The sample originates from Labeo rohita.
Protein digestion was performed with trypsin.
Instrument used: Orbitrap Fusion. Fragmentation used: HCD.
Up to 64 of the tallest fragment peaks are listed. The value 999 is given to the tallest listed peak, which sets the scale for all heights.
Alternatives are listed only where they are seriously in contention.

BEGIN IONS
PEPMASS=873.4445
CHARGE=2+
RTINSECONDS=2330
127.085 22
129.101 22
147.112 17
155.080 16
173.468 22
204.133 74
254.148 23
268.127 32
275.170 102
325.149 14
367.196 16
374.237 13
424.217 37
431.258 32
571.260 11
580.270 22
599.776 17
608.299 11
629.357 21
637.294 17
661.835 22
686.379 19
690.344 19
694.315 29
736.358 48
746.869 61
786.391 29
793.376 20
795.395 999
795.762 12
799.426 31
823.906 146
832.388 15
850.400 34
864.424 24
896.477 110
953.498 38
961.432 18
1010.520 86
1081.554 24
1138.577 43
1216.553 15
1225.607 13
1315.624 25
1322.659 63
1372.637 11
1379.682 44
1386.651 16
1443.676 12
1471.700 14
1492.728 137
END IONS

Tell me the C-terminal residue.
Lysine, K.

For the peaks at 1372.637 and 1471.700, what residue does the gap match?
The gap equals 99.063 and corresponds to valine (V), which has a residue mass of 99.068.

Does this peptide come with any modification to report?
Yes; oxidation on P4 and oxidation on P13.

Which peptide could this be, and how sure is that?
VGPP[Oxidation]GPSGAGGPP[Oxidation]GPTGVAGK (prob. 90%)

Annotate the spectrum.
147.112: y1, 204.133: y2, 275.170: y3, 374.237: y4, 431.258: y5, 629.357: y7, 686.379: y8, 799.426: y9, 896.477: y10, 953.498: y11, 1010.520: y12, 1081.554: y13, 1138.577: y14, 1225.607: y15, 1322.659: y16, 661.835: y16++, 1379.682: y17, 690.344: y17++, 1492.728: y18, 746.869: y18++, 795.395: y19++, 823.906: y20++, 254.148: b3, 367.196: b4, 424.217: b5, 608.299: b7, 736.358: b9, 793.376: b10, 850.400: b11, 1315.624: b16, 1372.637: b17, 1471.700: b18, 786.391: y19-H2O++, 832.388: b11-H2O, 129.101: a2, 127.085: internal-GP-CO, 155.080: internal-GP, 268.127: internal-GPP[Oxidation], 325.149: internal-GPP[Oxidation]G